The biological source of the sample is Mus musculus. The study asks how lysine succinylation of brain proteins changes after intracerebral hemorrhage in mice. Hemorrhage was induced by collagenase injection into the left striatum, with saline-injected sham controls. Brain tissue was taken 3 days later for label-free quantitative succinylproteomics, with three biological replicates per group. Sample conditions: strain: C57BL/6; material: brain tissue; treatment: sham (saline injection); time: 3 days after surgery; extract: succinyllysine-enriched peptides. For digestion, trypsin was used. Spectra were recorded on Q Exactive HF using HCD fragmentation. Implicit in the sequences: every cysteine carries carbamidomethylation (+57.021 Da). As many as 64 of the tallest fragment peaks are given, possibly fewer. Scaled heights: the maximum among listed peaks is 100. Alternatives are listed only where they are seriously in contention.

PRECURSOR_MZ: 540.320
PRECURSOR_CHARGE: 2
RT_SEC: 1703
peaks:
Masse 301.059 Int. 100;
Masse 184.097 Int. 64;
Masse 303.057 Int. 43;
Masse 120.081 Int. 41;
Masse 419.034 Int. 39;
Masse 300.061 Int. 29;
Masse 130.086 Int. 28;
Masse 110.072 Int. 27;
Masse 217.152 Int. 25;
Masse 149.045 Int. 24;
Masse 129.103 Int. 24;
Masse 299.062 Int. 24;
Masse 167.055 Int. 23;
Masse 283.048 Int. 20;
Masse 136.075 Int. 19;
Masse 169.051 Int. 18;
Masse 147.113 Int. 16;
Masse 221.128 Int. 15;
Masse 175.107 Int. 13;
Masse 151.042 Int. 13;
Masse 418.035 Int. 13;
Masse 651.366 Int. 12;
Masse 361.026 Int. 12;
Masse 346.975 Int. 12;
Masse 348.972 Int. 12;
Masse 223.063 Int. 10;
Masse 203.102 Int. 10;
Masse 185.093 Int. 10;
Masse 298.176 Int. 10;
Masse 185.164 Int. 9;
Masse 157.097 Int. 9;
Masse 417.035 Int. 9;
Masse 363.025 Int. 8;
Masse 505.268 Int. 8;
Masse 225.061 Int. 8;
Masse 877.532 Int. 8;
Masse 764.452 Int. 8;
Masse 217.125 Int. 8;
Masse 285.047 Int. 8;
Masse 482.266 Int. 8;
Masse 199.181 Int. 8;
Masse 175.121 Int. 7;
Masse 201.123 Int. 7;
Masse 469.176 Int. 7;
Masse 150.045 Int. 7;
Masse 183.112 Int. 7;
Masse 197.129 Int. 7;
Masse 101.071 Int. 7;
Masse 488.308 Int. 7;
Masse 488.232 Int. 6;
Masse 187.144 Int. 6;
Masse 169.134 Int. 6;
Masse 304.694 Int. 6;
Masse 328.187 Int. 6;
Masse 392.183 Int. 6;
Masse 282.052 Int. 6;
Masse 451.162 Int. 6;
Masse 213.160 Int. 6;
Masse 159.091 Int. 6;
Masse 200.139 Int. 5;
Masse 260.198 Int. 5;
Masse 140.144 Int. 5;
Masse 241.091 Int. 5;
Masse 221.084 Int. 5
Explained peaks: 130.086 (y1-17) | 129.103 (y1-18) | 136.075 (immonium Y) | 147.113 (y1) | 175.107 (a2) | 651.366 (y4) | 203.102 (b2) | 185.093 (b2-18) | 298.176 (b3-18) | 877.532 (y6) | 764.452 (y5) | 488.308 (y3) | 260.198 (y2)
First choice: TTILYK[+100.0160]LK 99%
Molecular formula: C51H86N10O15
Calculated monoisotopic mass: 1078.6274 Da
Share of listed intensity explained: 18%
Backbone bonds with an ion: 6 of 7
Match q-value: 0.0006
Neutral mass: 1078.625 Da
Order taken from the database: none